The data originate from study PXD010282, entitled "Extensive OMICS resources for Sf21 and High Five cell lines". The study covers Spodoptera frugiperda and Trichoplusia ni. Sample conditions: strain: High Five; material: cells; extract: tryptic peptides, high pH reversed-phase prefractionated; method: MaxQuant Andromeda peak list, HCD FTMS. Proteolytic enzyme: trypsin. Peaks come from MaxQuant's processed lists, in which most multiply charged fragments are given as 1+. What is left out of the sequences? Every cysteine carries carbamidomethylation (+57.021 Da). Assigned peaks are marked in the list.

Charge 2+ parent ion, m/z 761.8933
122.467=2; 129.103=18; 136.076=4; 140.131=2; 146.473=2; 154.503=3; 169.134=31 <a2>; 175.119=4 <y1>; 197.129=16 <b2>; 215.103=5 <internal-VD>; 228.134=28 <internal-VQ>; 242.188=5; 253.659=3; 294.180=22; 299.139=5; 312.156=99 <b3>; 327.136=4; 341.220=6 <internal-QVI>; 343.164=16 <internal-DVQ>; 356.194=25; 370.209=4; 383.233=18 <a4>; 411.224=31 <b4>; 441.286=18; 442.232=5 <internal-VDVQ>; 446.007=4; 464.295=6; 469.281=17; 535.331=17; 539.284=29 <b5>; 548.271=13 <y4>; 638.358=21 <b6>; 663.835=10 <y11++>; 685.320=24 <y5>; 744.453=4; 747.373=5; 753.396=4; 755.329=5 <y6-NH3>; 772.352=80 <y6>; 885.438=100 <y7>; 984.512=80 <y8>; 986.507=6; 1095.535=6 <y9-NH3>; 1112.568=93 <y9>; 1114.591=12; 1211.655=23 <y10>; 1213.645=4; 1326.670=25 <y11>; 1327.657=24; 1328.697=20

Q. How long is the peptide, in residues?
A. The peptide is 13 residues long.

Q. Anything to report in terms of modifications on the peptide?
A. Negative.

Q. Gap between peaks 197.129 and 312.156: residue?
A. The spacing of 115.027 matches aspartate (D), whose residue mass is 115.027.

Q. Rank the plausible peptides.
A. PVDVQVISHNMQR, almost certain, 99%

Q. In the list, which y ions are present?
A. y1, y4, y5, y6, y7, y8, y9, y10 and y11.

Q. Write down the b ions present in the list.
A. b2, b3, b4, b5 and b6.